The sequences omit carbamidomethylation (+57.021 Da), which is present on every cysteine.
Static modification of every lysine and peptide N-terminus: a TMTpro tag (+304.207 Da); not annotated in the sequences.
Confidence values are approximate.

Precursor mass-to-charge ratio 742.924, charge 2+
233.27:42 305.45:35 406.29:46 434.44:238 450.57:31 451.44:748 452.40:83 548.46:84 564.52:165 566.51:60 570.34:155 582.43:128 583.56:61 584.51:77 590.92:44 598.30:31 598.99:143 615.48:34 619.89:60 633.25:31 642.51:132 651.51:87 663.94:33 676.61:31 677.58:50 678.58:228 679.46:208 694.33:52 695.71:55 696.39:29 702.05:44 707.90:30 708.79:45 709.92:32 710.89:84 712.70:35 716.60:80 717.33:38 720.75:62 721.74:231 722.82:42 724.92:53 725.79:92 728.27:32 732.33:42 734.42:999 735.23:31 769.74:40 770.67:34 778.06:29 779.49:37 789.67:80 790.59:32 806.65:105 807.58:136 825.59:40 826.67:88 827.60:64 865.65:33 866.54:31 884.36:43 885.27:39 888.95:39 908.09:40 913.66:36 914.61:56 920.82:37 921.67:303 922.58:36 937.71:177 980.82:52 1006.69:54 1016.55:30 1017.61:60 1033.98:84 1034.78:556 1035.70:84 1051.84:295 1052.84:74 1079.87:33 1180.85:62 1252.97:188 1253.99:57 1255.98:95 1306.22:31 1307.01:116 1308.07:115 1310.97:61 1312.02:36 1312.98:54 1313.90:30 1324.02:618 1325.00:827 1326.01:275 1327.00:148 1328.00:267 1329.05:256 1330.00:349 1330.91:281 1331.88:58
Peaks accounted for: 451.44 y1 +K | 564.52 y2 +I | 678.58 y3 +N | 806.65 y4 +Q | 937.71 y5 +M | 1051.84 y6 +N | 434.44 b1 +E | 548.46 b2 +N | 679.46 b3 +M | 807.58 b4 +Q | 921.67 b5 +N | 1034.78 b6 +I | 789.67 y4-NH3 | 1017.61 b6-NH3 | 651.51 a3 | 1006.69 a6 | 452.40 y1 13C | 922.58 b5 13C | 1035.70 b6 13C | 1052.84 y6 13C
Proposed peptide: ENMQNIK
Confidence: near certain, 99%
Mods: only the fixed ones
Chemical formula: C51[13C]14H111N13[15N]4O19S
Theoretical neutral mass: 1483.8314 Da
Share of listed intensity explained: 32%
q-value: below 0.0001
Source protein: Serine/threonine-protein kinase RIO2 (RIOK2, Q9BVS4)
Position in protein: 535-541
Taxon: Homo sapiens

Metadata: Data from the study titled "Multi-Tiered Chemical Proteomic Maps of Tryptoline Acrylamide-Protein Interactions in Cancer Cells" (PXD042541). organism=Homo sapiens. Sample details: strain: Ramos; material: cells. Protease used: trypsin. Fragmentation was done with CID. Fragments were measured at unit resolution, so match them within 0.5 m/z.